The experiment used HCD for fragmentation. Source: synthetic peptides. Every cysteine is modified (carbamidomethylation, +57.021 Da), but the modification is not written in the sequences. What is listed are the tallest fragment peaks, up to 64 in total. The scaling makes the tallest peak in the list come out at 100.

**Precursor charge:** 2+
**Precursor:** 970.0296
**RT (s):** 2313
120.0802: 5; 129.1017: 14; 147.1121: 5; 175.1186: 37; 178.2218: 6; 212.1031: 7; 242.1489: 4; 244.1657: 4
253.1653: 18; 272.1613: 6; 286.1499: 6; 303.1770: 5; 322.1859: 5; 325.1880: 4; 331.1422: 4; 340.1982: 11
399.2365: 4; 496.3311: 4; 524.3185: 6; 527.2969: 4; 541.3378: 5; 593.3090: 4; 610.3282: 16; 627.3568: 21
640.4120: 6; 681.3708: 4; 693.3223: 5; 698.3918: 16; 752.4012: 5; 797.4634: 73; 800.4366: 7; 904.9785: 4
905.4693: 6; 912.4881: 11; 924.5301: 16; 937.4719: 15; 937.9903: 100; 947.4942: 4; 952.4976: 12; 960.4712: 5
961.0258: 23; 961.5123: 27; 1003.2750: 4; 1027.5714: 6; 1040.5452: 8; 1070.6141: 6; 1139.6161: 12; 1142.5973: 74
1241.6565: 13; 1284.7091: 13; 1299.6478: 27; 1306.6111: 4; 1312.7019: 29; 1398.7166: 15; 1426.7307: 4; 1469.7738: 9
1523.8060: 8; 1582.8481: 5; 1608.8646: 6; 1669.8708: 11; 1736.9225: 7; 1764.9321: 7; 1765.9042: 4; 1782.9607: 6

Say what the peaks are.
175.1186 → y1
212.1031 → int. PN
242.1489 → int. LQ
253.1653 → b2-NH3
272.1613 → int. SLA
286.1499 → y2-NH3
303.1770 → y2
325.1880 → int. PNL
331.1422 → int. AVC
340.1982 → b3-NH3
399.2365 → y3-NH3
524.3185 → b5-NH3
541.3378 → b5
610.3282 → y5-NH3
627.3568 → y5
640.4120 → b6
681.3708 → y6-NH3
698.3918 → y6
797.4634 → y7
800.4366 → b7
904.9785 → y16-NH3++
912.4881 → y8
961.0258 → parent-H2O++
961.5123 → parent-NH3++
1027.5714 → b9
1040.5452 → y9
1139.6161 → y10
1142.5973 → b10
1241.6565 → b11
1284.7091 → a12
1299.6478 → y11
1312.7019 → b12
1398.7166 → y12
1523.8060 → b14
1582.8481 → y14
1669.8708 → y15
1764.9321 → b16

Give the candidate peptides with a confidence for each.
#1 LRSLAVCVQDVAPNLQR (0.99)

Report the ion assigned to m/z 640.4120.
m/z 640.4120 is assigned as b6, that is, the first 6 residues (LRSLAV), charge 1+.

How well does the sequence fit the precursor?
m/z (calc) = 970.0307; error = -1.2 ppm.

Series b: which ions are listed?
b5, b6, b7, b9, b10, b11, b12, b14 and b16.

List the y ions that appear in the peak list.
y1, y2, y5, y6, y7, y8, y9, y10, y11, y12, y14 and y15.